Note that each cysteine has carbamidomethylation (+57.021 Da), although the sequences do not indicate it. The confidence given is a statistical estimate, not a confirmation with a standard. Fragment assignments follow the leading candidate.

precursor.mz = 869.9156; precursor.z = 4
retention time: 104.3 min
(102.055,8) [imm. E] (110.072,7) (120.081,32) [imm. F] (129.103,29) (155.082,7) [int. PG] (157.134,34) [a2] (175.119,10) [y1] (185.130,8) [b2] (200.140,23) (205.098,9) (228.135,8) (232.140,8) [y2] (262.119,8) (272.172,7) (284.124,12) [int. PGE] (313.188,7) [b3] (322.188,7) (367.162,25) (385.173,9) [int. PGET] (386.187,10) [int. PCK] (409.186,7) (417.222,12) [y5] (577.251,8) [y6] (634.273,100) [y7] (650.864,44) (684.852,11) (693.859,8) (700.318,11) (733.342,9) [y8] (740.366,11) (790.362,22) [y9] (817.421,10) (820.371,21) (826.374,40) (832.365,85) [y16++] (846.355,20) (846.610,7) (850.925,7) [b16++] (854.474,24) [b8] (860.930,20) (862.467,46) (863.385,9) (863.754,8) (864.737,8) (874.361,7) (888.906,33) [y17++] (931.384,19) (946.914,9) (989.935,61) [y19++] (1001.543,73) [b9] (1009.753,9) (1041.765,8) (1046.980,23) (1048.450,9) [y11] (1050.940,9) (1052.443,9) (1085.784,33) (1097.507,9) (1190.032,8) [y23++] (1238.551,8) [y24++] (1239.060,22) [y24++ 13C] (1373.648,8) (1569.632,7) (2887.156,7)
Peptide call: AIQNDKLAFPGETLSDIPCKTEEEGVGCGGAGR
Certainty: 99%
Alternative assignments: none found
Modifications: only the fixed ones | Elemental formula: C145H234N42O53S2 | Theoretical neutral mass: 3475.6348 Da | Error: -0.4 ppm | Intensity explained: 53% | Protein: Chromatin assembly factor 1 subunit A (CHAF1A, Q13111) | Protein's organism: Homo sapiens | Precursor neutral mass: 3475.633 Da | Stretches of unproven order: A1-I2, N4-A8, G11-L14, S15-D16, P18-E22, G29-A31

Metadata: Material from Homo sapiens was analysed. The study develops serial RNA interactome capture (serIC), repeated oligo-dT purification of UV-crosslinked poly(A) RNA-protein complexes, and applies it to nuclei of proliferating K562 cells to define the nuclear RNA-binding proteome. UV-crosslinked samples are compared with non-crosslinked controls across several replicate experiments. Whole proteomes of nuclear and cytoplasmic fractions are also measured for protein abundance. Recorded for this sample: strain: K562; material: nuclear fraction; extract: total protein; method: nanoLC-MS/MS Q Exactive Plus, data-dependent. The digesting enzyme was trypsin. Fragmentation used: HCD.